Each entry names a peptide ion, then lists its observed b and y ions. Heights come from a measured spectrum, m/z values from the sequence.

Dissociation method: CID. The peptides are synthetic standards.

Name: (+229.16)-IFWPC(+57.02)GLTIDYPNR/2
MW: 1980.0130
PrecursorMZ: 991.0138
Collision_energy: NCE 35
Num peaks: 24
343.254 15 b1
386.215 4 y3
490.323 32 b2
549.278 100 y4
604.790 17 y10^2
653.316 2 y11^2
664.305 4 y5
676.402 37 b3
746.356 3 y12^2
773.455 2 b4
777.389 2 y6
878.437 6 y7
933.485 5 b5
1048.542 5 y9
1103.591 10 b7
1204.639 5 b8
1208.573 4 y10
1305.626 77 y11
1317.723 5 b9
1432.750 83 b10
1491.705 17 y12
1595.813 8 b11
1638.773 28 y13
1806.909 3 b13

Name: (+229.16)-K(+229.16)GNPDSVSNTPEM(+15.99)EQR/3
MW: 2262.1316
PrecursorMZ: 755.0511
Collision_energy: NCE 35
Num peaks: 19
303.178 10 y2
379.750 15 b3^2
485.790 100 b5^2
529.306 25 b6^2
579.255 40 y4
622.356 20 b8^2
679.377 25 b9^2
704.804 10 y12^2
708.298 15 y5
729.901 35 b10^2
805.351 30 y6
842.949 20 b12^2
906.399 10 y7
980.988 15 b14^2
1020.441 10 y8
1045.017 10 b15^2
1107.474 20 y9
1156.673 5 b7
1293.574 20 y11

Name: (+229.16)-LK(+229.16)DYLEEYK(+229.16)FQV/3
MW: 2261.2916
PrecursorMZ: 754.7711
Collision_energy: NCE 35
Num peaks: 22
343.254 4 b1
350.760 4 b2^2
408.273 100 b3^2
489.805 12 b4^2
521.792 2 y6^2
546.347 25 b5^2
610.868 46 b6^2
675.389 48 b7^2
724.387 7 y9^2
750.471 5 y4
815.539 5 b3
913.534 21 y5
935.550 34 b9^2
960.530 9 y11^2
1009.084 23 b10^2
1042.577 18 y6
1091.687 5 b5
1171.620 16 y7
1220.729 4 b6
1284.704 4 y8
1349.772 4 b7
1447.767 23 y9

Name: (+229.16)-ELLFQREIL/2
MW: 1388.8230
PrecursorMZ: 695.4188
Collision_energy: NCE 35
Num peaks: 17
245.186 2 y2
359.213 26 b1
472.297 20 b2
508.808 47 b6^2
516.316 1 y8^2
530.330 6 y4
573.329 99 b7^2
585.381 37 b3
629.871 100 b8^2
658.388 9 y5
732.449 24 b4
805.457 20 y6
860.508 17 b5
918.541 20 y7
1016.609 1 b6
1031.625 26 y8
1145.652 2 b7

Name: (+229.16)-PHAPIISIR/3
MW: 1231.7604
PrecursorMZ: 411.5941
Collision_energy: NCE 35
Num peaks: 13
232.645 20 b2^2
268.163 20 b3^2
316.690 6 b4^2
349.732 100 y6^2
373.232 10 b5^2
375.235 8 y3
385.250 13 y7^2
429.774 2 b6^2
464.282 19 b2
488.319 28 y4
535.319 49 b3
601.403 6 y5
698.456 20 y6

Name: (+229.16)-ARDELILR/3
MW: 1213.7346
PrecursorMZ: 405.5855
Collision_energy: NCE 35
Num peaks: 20
175.119 45 y1
201.147 2 y3^2
229.158 17 b2^2
257.689 2 y4^2
286.671 100 b3^2
288.203 29 y2
301.207 5 b1
351.193 71 b4^2
379.724 4 y6^2
401.287 17 y3
407.735 5 b5^2
457.775 5 y7^2
464.277 98 b6^2
514.371 56 y4
520.819 65 b7^2
572.335 1 b3
643.414 26 y5
758.441 5 y6
814.462 3 b5
927.546 7 b6

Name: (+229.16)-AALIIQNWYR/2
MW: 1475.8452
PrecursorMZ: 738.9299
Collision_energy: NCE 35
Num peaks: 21
301.207 45 b1
338.182 6 y2
372.244 66 b2
383.685 2 y5^2
485.328 90 b3
496.769 3 y7^2
524.262 14 y3
553.311 4 y8^2
588.830 3 y9^2
598.413 100 b4
638.305 23 y4
711.497 75 b5
766.363 24 y5
839.555 47 b6
879.447 68 y6
953.598 50 b7
992.531 70 y7
1105.615 43 y8
1139.677 18 b8
1176.652 71 y9
1302.741 19 b9

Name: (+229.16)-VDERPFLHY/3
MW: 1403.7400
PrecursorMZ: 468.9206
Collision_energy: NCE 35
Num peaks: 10
182.081 3 y1
319.140 4 y2
365.208 2 b4^2
416.727 5 y6^2
444.266 72 b2
481.248 100 y7^2
543.811 27 b7^2
573.308 1 b3
612.340 16 b8^2
676.345 3 y5

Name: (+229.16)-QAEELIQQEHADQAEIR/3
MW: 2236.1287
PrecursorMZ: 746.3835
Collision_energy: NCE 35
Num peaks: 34
288.203 31 y2
358.229 3 b1
417.246 4 y3
429.266 3 b2
470.236 25 y8^2
488.283 5 y4
534.757 3 y9^2
558.308 7 b3
598.786 7 y10^2
616.341 31 y5
662.816 6 y11^2
687.351 25 b4
718.373 41 b10^2
719.358 14 y12^2
731.368 26 y6
753.891 3 b11^2
775.900 6 y13^2
800.435 43 b5
802.405 43 y7
811.405 48 b12^2
840.421 3 y14^2
875.434 15 b13^2
910.952 16 b14^2
913.519 42 b6
939.464 34 y8
940.461 23 y16^2
975.474 100 b15^2
1032.016 5 b16^2
1041.578 26 b7
1068.507 15 y9
1169.636 7 b8
1196.565 10 y10
1298.679 17 b9
1324.624 5 y11

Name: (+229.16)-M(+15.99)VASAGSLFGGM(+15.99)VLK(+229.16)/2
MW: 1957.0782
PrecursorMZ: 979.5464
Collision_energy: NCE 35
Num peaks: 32
376.276 100 y1
377.206 29 b1
476.274 13 b2
489.360 26 y2
547.311 22 b3
588.428 17 y3
598.849 2 y9^2
627.360 10 y10^2
634.343 18 b4
662.878 2 y11^2
705.380 23 b5
706.394 11 y12^2
735.464 6 y4
741.913 8 y13^2
762.402 13 b6
791.447 8 y14^2
792.485 15 y5
849.507 65 y6
962.518 47 b8
996.575 40 y7
1109.659 53 y8
1166.608 11 b10
1196.691 16 y9
1223.629 8 b11
1253.713 47 y10
1324.750 23 y11
1370.665 9 b12
1411.782 33 y12
1469.733 14 b13
1482.819 25 y13
1581.887 59 y14
1582.817 69 b14

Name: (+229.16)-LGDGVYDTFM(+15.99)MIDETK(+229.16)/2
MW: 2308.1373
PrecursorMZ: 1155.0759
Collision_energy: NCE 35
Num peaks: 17
376.276 10 y1
477.323 20 y2
515.303 100 b3
606.366 50 y3
671.393 20 b5
721.393 20 y4
834.477 20 y5
949.483 100 b7
965.518 10 y6
1050.531 10 b8
1112.553 10 y7
1197.599 10 b9
1360.669 40 y9
1475.696 20 y10
1638.759 20 y11
1703.786 30 b13
1794.849 40 y13

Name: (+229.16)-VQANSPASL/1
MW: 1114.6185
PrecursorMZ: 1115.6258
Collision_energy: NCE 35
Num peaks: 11
329.239 6 b1
387.224 3 y4
457.297 27 b2
474.256 2 y5
528.334 21 b3
642.377 55 b4
729.409 100 b5
787.394 8 y8
826.462 4 b6
897.499 38 b7
984.531 55 b8